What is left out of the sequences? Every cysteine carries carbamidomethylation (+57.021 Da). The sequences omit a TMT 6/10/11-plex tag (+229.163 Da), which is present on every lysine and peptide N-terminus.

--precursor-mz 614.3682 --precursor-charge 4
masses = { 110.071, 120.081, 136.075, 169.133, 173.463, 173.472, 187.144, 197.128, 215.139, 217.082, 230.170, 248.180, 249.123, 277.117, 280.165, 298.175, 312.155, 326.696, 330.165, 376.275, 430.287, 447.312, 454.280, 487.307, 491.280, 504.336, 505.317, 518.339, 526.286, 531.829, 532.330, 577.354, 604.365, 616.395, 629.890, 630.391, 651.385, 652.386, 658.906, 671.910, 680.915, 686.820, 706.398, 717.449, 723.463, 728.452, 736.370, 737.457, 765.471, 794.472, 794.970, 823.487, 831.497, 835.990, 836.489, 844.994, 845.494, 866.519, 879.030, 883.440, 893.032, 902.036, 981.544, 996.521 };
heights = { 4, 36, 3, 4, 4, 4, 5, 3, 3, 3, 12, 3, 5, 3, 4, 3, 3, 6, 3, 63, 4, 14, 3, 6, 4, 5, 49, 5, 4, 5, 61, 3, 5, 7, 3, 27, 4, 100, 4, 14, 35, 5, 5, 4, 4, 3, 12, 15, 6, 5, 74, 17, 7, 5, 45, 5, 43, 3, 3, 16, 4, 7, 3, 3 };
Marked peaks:
376.28 → y_1 +K
505.32 → y_2 +E
652.39 → y_3 +F
326.70 → y_3²⁺
765.47 → y_4 +I
866.52 → y_5 +T
981.54 → y_6 +D
491.28 → y_6²⁺
430.29 → b_2 +SL
577.35 → b_3 +F
706.40 → b_4 +E
532.33 → b_5²⁺ +K
630.39 → b_7²⁺ +PV
680.92 → b_8²⁺ +T
737.46 → b_9²⁺ +I
794.97 → b_10²⁺ +D
845.49 → b_11²⁺ +T
902.04 → b_12²⁺ +I
487.31 → y_2-H2O
671.91 → b_8-H2O²⁺
728.45 → b_9-H2O²⁺
836.49 → b_11-H2O²⁺
893.03 → b_12-H2O²⁺
169.13 → internal-PV-CO
187.14 → internal-TI-CO
197.13 → internal-PV
215.14 → internal-TI
217.08 → internal-DT
249.12 → internal-FE-CO
277.12 → internal-FE
280.17 → internal-PVT-H2O
298.18 → internal-PVT
312.16 → internal-TID-H2O
330.17 → internal-TID
526.29 → internal-PVTID
120.08 → F immonium
230.17 → tag ion
Peptide: SLFEKPVTIDTIFEK (confidence 99%)
Mods: only the fixed ones | Chemical formula: C107[13C]12H191N20[15N]3O31 | Calculated mass: 2453.4390 Da | Intensity explained: 81% | Bonds covered: 12 of 14 | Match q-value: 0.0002 | Protein: Large ribosomal subunit protein uL3 (CTHT_0004490, G0RXW1) | Residues: 198-212 | Neutral mass: 2453.444 Da | Stretches of unproven order: S1-L2, P6-V7

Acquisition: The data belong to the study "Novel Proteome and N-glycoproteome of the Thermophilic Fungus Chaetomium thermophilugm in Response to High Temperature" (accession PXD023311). Species: Thermochaetoides thermophila. Sample conditions: strain: CGMCC 3.17990; material: mycelium; medium: CCM medium; time: 3 days growth; temperature: 30, 50 and 55 °C mixed in one TMT set; fraction: 15. The proteins underwent trypsin digestion. Which instrument and fragmentation? Q Exactive Plus and HCD.